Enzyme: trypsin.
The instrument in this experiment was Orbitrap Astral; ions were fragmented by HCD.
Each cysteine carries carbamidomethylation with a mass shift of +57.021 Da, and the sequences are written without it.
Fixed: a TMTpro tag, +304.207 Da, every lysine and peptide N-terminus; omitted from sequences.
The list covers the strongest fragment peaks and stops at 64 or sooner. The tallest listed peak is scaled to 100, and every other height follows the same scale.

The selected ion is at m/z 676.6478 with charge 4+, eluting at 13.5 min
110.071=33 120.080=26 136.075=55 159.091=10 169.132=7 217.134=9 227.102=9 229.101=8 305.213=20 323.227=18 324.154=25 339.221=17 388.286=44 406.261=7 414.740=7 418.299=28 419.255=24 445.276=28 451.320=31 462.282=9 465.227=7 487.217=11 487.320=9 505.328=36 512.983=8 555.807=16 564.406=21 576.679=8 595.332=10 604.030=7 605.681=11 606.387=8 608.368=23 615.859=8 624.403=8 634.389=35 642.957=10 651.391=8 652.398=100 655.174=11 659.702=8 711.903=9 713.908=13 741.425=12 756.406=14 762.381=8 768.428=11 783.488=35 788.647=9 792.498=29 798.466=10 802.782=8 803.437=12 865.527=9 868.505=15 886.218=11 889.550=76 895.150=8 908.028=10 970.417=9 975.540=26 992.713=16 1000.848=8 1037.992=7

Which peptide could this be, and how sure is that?
  ISFPPEYPFKPPMIK (high)

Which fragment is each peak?
imm F 120.080
imm Y 136.075
int(PE) 227.102
int(PM) 229.101
intact tag 305.213
int(PPE) 324.154
b1 418.299
y5(2+) 445.276
y1 451.320
int(PPEY) 487.217
b2-H2O 487.320
b2 505.328
y2 564.406
a3 624.403
b3-H2O 634.389
b3 652.398
y8(2+) 783.488
y4 792.498
y5 889.550
b10(2+) 908.028
b6 975.540

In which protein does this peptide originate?
Ubiquitin/ISG15-conjugating enzyme E2 L6 (UBE2L6, O14933), residues 55 to 69.

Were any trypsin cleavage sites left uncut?
Zero missed sites.